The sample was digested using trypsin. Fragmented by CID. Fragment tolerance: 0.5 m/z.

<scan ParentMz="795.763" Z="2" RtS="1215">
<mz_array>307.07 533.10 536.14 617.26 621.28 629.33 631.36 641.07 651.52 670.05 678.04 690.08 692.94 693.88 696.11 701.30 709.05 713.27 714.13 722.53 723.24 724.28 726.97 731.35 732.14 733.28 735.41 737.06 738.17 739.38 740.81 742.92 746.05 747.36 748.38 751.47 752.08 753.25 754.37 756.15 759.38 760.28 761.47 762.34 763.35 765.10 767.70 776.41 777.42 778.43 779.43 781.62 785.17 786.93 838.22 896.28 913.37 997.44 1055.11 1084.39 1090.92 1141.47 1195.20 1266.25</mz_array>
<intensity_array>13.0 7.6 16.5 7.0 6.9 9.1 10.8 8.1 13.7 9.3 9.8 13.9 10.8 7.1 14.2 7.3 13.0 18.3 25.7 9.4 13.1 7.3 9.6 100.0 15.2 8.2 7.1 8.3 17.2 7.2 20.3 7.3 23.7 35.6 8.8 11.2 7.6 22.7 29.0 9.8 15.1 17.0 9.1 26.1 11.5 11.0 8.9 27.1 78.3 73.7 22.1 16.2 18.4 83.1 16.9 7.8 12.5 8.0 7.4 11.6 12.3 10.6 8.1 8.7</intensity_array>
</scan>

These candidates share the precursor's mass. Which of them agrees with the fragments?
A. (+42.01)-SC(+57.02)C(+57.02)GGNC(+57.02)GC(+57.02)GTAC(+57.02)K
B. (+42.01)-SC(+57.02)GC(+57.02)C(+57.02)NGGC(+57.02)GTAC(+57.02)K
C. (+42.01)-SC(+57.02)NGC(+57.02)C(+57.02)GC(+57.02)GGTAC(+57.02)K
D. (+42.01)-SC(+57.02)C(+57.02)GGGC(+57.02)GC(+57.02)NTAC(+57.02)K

The answer is A, (+42.01)-SC(+57.02)C(+57.02)GGNC(+57.02)GC(+57.02)GTAC(+57.02)K. Count of matched b and y ions: 12 for A, 10 for B, 9 for C and 9 for D.

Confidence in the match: 0.99
Annotation: 731.35 is y13++, 786.93 is precursor-H2O++, 753.25 is y7, 838.22 is b7, 536.14 is y5, 696.11 is y6, 307.07 is y2, 913.37 is y8, 1084.39 is y10, 1141.47 is y11, 678.04 is b6, 1266.25 is b12-H2O, 1195.20 is b11-H2O, 896.28 is y8-NH3, 1055.11 is b9, 735.41 is y7-H2O